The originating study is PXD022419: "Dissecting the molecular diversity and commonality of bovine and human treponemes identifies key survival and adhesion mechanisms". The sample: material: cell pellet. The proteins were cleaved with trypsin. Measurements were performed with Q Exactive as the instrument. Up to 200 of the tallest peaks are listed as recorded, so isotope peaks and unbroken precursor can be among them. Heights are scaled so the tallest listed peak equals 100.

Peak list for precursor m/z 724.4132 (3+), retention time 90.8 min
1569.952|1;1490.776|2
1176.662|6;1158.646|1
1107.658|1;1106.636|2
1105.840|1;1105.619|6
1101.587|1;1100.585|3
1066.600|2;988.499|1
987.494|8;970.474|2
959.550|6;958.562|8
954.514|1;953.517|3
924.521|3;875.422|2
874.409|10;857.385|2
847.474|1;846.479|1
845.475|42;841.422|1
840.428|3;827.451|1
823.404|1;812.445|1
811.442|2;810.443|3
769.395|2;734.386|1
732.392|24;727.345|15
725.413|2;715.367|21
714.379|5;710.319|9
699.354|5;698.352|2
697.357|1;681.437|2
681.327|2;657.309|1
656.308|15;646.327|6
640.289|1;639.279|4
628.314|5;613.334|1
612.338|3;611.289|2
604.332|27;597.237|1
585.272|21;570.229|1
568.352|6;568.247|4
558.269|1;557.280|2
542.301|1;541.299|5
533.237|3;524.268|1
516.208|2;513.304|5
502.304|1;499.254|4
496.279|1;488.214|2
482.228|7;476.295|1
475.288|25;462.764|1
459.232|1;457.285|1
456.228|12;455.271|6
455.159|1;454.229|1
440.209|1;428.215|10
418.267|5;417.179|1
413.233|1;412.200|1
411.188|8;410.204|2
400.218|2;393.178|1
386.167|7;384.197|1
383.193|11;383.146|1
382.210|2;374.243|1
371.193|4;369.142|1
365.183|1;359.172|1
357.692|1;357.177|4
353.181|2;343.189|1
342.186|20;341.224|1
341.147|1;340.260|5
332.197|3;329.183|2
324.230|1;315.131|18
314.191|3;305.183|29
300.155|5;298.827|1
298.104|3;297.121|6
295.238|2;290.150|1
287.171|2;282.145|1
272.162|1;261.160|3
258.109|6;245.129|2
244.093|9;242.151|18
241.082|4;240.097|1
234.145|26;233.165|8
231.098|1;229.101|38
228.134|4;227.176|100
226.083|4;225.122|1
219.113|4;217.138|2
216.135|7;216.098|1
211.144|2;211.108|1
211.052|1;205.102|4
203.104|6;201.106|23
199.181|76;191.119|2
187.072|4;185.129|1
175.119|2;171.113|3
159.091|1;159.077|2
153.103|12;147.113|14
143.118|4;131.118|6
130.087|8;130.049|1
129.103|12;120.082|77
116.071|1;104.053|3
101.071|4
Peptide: ILIPMINEAAFILQEGIASK (firm, 99%)
Modifications: none | Chemical formula: C100H167N23O28S | Calculated monoisotopic mass: 2170.2072 Da | Precursor error: +4.9 ppm
Peaks accounted for:
147.113	y1+
234.145	y2+
305.183	y3+
418.267	y4+
475.288	y5+
604.332	y6+
732.392	y7+
845.475	y8+
958.562	y9+
1105.619	y10+
1176.662	y11+
1490.776	y14+
227.176	b2+
340.260	b3+
568.352	b5+
681.437	b6+
924.521	b8+
1066.600	b10+
129.103	y1-H2O+
130.087	y1-NH3+
216.135	y2-H2O+
287.171	y3-H2O+
714.379	y7-H2O+
715.367	y7-NH3+
357.692	y7-H2O++
1158.646	y11-H2O+
199.181	a2+
143.118	int(GI-CO)
159.077	int(AS)
171.113	int(GI)
185.129	int(IA)
187.072	int(EG)
191.119	int(AF-CO)
201.106	int(PM-CO)
211.144	int(IP)
216.098	int(NE-CO)
219.113	int(AF)
226.083	int(NE-H2O)
228.134	int(IN)
229.101	int(PM)
233.165	int(FI-CO)
240.097	int(QE-H2O)
242.151	int(LQ)
244.093	int(NE)
258.109	int(QE)
261.160	int(FI)
272.162	int(IAS)
282.145	int(EGI-H2O)
290.150	int(AAF)
297.121	int(NEA-H2O)
300.155	int(EGI)
315.131	int(NEA)
324.230	int(LIP)
329.183	int(GIAS)
332.197	int(AFI)
342.186	int(IPM)
353.181	int(LQE-H2O)
357.177	int(INE)
371.193	int(LQE)
374.243	int(FIL)
386.167	int(NEAA)
428.215	int(INEA)
455.271	int(LIPM)
456.228	int(PMIN)
502.304	int(FILQ)
585.272	int(PMINE)
656.308	int(PMINEA)
101.071	imm Q
104.053	imm M
120.082	imm F
217.138	y2-H2O+ iso1
343.189	int(IPM) iso1
476.295	y5+ iso1
657.309	int(PMINEA) iso1
846.479	y8+ iso1